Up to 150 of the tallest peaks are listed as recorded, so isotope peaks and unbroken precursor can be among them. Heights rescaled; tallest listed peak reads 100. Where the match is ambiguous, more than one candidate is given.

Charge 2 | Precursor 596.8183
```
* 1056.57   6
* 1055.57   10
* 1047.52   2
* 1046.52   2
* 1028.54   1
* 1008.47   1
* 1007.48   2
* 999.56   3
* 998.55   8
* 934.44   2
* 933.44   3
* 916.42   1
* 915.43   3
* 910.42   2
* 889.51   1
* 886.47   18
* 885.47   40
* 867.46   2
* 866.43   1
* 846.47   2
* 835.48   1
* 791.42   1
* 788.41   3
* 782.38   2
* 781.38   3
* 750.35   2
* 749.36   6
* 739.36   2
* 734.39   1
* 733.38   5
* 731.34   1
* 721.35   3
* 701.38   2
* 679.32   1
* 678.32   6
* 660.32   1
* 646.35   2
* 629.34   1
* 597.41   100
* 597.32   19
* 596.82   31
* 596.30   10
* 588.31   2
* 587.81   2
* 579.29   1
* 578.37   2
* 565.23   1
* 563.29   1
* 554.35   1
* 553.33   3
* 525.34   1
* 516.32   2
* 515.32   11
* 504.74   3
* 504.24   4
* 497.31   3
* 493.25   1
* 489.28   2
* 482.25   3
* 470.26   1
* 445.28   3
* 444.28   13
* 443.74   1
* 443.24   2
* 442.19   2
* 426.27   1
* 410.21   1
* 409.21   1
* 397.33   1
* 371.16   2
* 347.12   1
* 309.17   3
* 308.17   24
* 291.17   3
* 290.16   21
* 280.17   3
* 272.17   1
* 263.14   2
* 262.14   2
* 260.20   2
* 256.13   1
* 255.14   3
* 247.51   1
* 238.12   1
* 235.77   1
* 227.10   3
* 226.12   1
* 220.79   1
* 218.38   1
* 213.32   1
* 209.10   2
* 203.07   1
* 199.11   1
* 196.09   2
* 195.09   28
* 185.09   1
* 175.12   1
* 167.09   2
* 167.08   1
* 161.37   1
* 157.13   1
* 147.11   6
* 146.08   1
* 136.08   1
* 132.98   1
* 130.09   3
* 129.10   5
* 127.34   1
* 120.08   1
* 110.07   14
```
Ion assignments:
| m/z | ion |
|---|---|
| 147.11 | y(1) |
| 260.20 | y(2) |
| 444.28 | y(4) |
| 515.32 | y(5) |
| 701.38 | y(7) |
| 788.41 | y(8) |
| 885.47 | y(9) |
| 443.24 | y(9)++ |
| 998.55 | y(10) |
| 1055.57 | y(11) |
| 195.09 | b(2) |
| 308.17 | b(3) |
| 563.29 | b(6) |
| 678.32 | b(7) |
| 749.36 | b(8) |
| 933.44 | b(10) |
| 1046.52 | b(11) |
| 129.10 | y(1)-H2O |
| 130.09 | y(1)-NH3 |
| 426.27 | y(4)-H2O |
| 497.31 | y(5)-H2O |
| 867.46 | y(9)-H2O |
| 290.16 | b(3)-H2O |
| 915.43 | b(10)-H2O |
| 167.09 | a(2) |
| 587.81 | precursor-H2O++ |
| 596.82 | precursor++ |
| 185.09 | internal-PS |
| 238.12 | internal-PSA-H2O |
| 256.13 | internal-PSA |
| 371.16 | internal-PSAD |
| 442.19 | internal-PSADA |
| 110.07 | Imm-H |
| 196.09 | b(2) 13C |
| 291.17 | b(3)-H2O 13C |
| 309.17 | b(3) 13C |
| 443.74 | y(9)++ 13C |
| 445.28 | y(4) 13C |
| 516.32 | y(5) 13C |
| 588.31 | precursor-H2O++ 13C |
| 597.32 | precursor++ 13C |
| 679.32 | b(7) 13C |
| 750.35 | b(8) 13C |
| 886.47 | y(9) 13C |
| 934.44 | b(10) 13C |
| 999.56 | y(10) 13C |
| 1047.52 | b(11) 13C |
| 1056.57 | y(11) 13C |
Peptide matches:
1) HGLPSADAPSLK	0.99
Modifications: none
Molecular formula: C52H85N15O17
Calculated monoisotopic mass: 1191.6248 Da
Precursor mass error: -2.3 ppm
Bond coverage: 10 of 11
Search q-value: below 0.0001
From protein: Solute carrier family 12 member 4 (SLC12A4, Q9UP95)
Protein positions: 394-405
Species: Homo sapiens
Neutral mass: 1191.622 Da

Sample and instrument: Biological source: Homo sapiens. Digestion enzyme: trypsin. Run on Orbitrap Fusion Lumos.